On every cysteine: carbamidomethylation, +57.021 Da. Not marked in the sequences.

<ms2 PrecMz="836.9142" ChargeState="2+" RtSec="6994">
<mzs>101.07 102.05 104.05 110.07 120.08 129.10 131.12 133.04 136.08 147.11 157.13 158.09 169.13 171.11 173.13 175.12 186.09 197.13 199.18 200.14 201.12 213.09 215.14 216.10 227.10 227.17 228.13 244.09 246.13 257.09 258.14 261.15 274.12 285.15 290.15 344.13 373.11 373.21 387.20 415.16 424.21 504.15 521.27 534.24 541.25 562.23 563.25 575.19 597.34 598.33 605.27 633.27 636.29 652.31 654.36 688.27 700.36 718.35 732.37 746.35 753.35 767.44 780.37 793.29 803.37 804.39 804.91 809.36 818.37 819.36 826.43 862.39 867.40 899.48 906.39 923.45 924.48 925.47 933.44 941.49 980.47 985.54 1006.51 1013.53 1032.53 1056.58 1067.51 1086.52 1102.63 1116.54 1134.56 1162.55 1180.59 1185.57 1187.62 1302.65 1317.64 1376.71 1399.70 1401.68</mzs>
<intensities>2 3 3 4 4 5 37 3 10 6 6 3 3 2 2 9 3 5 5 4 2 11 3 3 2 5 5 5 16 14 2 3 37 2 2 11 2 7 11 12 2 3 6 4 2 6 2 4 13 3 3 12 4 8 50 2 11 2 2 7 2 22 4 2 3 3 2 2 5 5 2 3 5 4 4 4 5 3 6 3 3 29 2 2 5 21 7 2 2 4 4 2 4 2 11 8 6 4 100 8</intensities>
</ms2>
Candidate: LCPDMAFAIGPLPDR
Reliability: firm, 99%
PTMs: only the fixed ones; Mass error: +1.5 ppm; Matched intensity: 56%; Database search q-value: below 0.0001; Measured neutral mass: 1671.814 Da
Explained peaks:
y1 175.12
y2 290.15
y3 387.20
y5 597.34
y6 654.36
y7 767.44
y9 985.54
y10 1056.58
y11 1187.62
y12 1302.65
y13 1399.70
y13 2+ 700.36
y14 2+ 780.37
b2 274.12
b8 906.39
y1-NH3 158.09
a2 246.13
internal IG 171.11
internal PD 213.09
internal PDM 344.13
internal CPD 373.11
internal PDMA 415.16
internal CPDM 504.15
internal PDMAFA 633.27
imm. M 104.05
imm. F 120.08
imm. C(cam) 133.04

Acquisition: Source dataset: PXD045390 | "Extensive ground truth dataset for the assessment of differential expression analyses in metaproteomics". Protease used: trypsin. Setup: Orbitrap Exploris 480, HCD.